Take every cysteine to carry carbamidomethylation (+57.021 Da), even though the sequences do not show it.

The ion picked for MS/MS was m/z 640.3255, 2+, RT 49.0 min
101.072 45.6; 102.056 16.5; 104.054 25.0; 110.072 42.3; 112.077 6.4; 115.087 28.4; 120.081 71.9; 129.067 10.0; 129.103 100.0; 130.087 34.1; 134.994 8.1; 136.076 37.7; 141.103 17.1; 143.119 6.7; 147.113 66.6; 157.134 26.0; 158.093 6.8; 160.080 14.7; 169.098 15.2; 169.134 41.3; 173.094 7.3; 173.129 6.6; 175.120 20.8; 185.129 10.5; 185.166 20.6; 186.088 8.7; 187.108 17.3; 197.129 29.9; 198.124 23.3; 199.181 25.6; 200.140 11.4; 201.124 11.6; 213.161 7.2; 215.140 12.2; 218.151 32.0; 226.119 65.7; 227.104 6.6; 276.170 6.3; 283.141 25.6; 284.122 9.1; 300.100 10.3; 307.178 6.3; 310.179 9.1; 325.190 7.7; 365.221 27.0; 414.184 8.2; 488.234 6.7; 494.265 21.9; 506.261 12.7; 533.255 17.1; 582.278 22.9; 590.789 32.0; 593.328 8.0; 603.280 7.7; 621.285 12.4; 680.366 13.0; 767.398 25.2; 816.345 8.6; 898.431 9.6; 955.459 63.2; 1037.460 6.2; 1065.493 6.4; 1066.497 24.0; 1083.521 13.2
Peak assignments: [(101.07, "imm. Q"), (102.06, "imm. E"), (104.05, "imm. M"), (120.08, "imm. F"), (129.10, "y1-H2O"), (130.09, "y1-NH3"), (147.11, "y1"), (158.09, "int. QG-CO"), (169.10, "int. SV-H2O"), (169.13, "a2"), (186.09, "int. QG"), (187.11, "int. SV"), (197.13, "b2"), (198.12, "int. PQ-CO"), (200.14, "y2-H2O"), (201.12, "y2-NH3"), (218.15, "y2"), (226.12, "int. PQ"), (283.14, "int. PQG"), (307.18, "b3-H2O"), (325.19, "b3"), (365.22, "y3"), (414.18, "int. PQGM"), (494.27, "y4"), (533.26, "y10-H2O^2"), (582.28, "b6-H2O"), (590.79, "y11^2"), (593.33, "y5"), (680.37, "y6"), (767.40, "y7"), (898.43, "y8"), (955.46, "y9"), (1065.49, "y10-H2O"), (1066.50, "y10-NH3"), (1083.52, "y10")]
Best candidate: VPQGMSSVEFAK
ID confidence: 0.99
Formula: C56H90N14O18S
Monoisotopic mass: 1278.6278 Da
Mass error: +6.7 ppm
Backbone bonds with an ion: 11 of 11
Protein: LL-diaminopimelate aminotransferase (dapC, Q1Q3U7)
Protein positions: 326-337
Taxon: Kuenenia stuttgartiensis
Precursor neutral mass: 1278.636 Da

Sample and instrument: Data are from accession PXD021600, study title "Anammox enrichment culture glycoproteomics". The study covers Candidatus Kuenenia stuttgartensis and Candidatus Brocadia sapporoensis. Sample details: material: enrichment culture biomass. The digestion used trypsin. Instrument: Q Exactive (fragmentation by HCD).